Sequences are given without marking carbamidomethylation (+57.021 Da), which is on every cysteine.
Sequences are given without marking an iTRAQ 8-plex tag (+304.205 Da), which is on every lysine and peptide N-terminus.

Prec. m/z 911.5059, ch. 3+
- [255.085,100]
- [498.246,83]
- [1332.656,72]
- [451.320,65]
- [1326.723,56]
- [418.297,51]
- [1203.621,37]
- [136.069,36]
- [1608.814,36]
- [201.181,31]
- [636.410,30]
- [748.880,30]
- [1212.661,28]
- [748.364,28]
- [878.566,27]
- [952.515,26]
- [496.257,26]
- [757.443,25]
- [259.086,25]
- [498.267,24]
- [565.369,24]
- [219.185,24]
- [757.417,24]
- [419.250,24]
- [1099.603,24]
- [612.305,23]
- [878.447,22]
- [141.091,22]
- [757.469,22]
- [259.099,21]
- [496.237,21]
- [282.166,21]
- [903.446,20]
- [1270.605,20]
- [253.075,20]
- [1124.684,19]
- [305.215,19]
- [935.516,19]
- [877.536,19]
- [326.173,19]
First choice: IHMAPFSDEYLFVEIANK
ID confidence: very high
Formula: C113[13C]14H194N28[15N]2O34S | Calculated monoisotopic mass: 2731.4505 Da | Mass error: +16.6 ppm | Backbone bonds with an ion: 10 of 17 | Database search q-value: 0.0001 | Protein: type I protein arginine methyltransferase (Ahy_A04g020799, A0A445DIK1) | Precursor neutral mass: 2731.496 Da
Peaks accounted for:
| m/z | ion |
|---|---|
| 305.215 | cleaved tag |
| 418.297 | b_1 |
| 451.320 | y_1 |
| 565.369 | y_2 |
| 636.410 | y_3 |
| 748.364 | b_10++ |
| 757.443 | b_4 |
| 878.447 | b_12++ |
| 1124.684 | y_7 |
| 1203.621 | b_8 |
| 1332.656 | b_9 |
| 1608.814 | b_11 |

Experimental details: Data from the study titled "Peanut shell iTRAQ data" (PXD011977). The sample was taken from Arachis hypogaea. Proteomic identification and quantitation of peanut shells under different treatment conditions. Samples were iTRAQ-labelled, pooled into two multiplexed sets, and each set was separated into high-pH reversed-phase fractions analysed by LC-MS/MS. Experimental condition: run type: fraction series; material: shell; extract: high-pH reversed-phase peptide fraction; itraq channels: mixed treatment conditions. The enzyme used for digestion was trypsin. Recorded on TripleTOF 5600.